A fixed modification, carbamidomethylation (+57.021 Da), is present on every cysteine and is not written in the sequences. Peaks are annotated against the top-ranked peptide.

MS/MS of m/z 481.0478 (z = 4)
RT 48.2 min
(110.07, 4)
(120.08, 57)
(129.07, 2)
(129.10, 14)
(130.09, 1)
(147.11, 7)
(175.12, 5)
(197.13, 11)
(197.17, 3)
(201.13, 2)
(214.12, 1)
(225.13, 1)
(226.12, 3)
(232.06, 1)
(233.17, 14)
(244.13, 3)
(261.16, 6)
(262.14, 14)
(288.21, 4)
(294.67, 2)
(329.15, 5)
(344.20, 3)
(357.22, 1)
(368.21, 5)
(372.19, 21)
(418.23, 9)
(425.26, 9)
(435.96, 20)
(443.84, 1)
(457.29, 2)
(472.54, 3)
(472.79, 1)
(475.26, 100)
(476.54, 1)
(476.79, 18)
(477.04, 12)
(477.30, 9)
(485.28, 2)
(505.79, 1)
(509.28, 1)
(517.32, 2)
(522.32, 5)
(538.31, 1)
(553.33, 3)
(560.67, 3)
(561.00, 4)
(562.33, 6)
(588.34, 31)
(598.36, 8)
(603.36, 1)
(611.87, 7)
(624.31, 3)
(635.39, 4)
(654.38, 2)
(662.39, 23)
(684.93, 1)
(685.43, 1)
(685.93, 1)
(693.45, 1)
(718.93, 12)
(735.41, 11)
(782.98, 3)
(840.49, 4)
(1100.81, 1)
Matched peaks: y1 (175.12) | y2 (288.21) | y3 (425.26) | y4 (553.33) | y8++ (505.79) | y9++ (562.33) | y10++ (611.87) | y11++ (662.39) | y12++ (718.93) | y13++ (782.98) | y13+++ (522.32) | y14++ (840.49) | y14+++ (560.67) | y15+++ (598.36) | b3 (357.22) | b11++ (635.39) | b12++ (684.93) | precursor-H2O++++ (476.54) | precursor-NH3++++ (476.79) | imm H (110.07) | precursor-NH3++++ isotope (477.04) | y14+++ isotope (561.00) | b12++ isotope (685.43) | b12++ 2nd isotope (685.93)
Sequence: KLDKLTVLRMAVQHLR
Probability: 99%
Mods: none
Monoisotopic mass: 1920.1455 Da
Mass error: +8.6 ppm
Intensity explained: 27%
Bond coverage: 13 of 15
From protein: Basic helix-loop-helix ARNT-like protein 2 (BMAL2, Q8WYA1)

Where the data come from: The sample was sourced from Homo sapiens. For digestion, trypsin was used. Fragmentation mode: HCD.